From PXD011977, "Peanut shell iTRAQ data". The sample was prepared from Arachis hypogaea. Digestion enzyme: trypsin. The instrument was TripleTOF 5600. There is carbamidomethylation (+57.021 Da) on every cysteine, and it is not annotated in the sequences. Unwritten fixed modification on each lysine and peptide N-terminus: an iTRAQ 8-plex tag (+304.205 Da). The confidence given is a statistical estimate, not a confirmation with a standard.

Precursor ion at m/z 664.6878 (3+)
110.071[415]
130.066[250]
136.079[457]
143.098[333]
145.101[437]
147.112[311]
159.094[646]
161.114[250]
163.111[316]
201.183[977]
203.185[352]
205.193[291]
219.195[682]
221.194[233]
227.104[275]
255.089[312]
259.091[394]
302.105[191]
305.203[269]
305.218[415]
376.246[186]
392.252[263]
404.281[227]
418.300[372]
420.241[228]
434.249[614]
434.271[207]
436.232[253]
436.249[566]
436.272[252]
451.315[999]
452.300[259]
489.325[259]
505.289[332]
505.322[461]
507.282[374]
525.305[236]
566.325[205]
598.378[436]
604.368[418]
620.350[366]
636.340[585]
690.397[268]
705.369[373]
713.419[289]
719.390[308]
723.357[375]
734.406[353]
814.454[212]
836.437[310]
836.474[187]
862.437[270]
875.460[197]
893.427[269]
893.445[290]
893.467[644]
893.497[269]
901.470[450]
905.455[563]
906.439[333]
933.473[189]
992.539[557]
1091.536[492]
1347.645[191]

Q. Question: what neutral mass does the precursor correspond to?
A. 1991.042 Da, obtained as 3 × (m/z − 1.00728).

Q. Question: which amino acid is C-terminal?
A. K, that is, lysine.

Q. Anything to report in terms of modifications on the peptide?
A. No.

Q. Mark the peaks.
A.
451.315 → y1 +K
598.378 → y2 +F
713.419 → y3 +D
814.454 → y4 +T
901.470 → y5 +S
436.249 → b1 +M
507.282 → b2 +A
636.340 → b3 +E
723.357 → b4 +S
836.437 → b5 +L
893.467 → b6 +G
992.539 → b7 +V
734.406 → y11-H2O^2+
875.460 → b6-H2O

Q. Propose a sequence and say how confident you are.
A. MAESLGVVSTDFK - 0.99

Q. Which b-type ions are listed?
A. b1, b2, b3, b4, b5, b6 and b7.

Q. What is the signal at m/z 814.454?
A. For m/z 814.454, the assignment is y4: the last 4 residues (TDFK), charge 1+.

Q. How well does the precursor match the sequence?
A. Theoretical m/z = 664.7026, thus error = -22.2 ppm.

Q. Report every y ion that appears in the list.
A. y1, y2, y3, y4 and y5.